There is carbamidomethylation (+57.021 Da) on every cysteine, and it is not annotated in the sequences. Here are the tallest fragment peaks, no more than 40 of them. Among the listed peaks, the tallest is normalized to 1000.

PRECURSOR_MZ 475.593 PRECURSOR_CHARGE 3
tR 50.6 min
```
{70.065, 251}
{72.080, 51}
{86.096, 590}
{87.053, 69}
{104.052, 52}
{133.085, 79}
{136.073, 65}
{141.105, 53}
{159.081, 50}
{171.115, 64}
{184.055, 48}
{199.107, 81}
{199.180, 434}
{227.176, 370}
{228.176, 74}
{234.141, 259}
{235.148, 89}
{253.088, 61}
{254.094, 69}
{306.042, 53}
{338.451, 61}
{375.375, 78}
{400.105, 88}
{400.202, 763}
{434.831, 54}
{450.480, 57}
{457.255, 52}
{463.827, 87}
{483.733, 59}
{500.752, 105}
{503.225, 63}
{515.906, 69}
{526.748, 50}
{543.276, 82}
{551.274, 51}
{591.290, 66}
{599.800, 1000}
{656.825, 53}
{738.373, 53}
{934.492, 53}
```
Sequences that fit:
1. LLPTGNMVLHDSK | 0.90
Elemental formula: C62H105N17O19S | Matched intensity: 67% | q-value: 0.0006 | Protein: Epidermis-specific secreted glycoprotein EP1 (L484_018656, W9SNF9) | Residues: 144-156 | Observed mass: 1423.757 Da | Residues the ladder does not order: G5-K13
Fragment annotation: imm. P (70.065), imm. V (72.080), imm. L/I (86.096), imm. M (104.052), internal PT-CO (171.115), internal PT (199.107), a2 (199.180), b2 (227.176), y11+++ (400.202), y9++ (500.752), y10++ (551.274), y11-NH3++ (591.290), y11++ (599.800)

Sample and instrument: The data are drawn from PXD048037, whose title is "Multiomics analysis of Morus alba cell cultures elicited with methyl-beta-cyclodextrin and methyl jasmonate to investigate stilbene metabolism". Organism of origin: Morus alba. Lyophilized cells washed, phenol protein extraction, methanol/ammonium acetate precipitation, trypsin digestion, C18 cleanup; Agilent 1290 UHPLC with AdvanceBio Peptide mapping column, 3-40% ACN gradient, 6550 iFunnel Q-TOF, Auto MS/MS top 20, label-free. Sample details: material: suspension culture cells; extract: total protein, phenol extraction, tryptic digest. Enzyme: trypsin. Acquisition details: instrument 6550 iFunnel Q-TOF LC/MS, fragmentation CID.